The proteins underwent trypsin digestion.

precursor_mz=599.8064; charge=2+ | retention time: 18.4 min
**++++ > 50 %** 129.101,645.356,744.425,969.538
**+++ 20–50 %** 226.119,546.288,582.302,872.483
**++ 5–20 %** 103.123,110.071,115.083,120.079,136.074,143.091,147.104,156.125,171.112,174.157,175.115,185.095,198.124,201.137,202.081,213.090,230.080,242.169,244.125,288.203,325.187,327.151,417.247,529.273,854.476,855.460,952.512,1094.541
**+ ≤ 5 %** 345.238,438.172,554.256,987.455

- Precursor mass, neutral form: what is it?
  The m/z less the proton mass (1.00728), all multiplied by 2, is 1197.598 Da.

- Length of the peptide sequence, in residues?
  A total of 10 residues.

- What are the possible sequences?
  NDPQVVEELR - high

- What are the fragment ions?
  198.124: int PQ-28 | 202.081: a2 | 226.119: int PQ | 230.080: b2 | 288.203: y2 | 325.187: int PQV | 417.247: y3 | 546.288: y4 | 554.256: b5 | 645.356: y5 | 744.425: y6 | 854.476: y7-18 | 855.460: y7-17 | 872.483: y7 | 952.512: y8-17 | 969.538: y8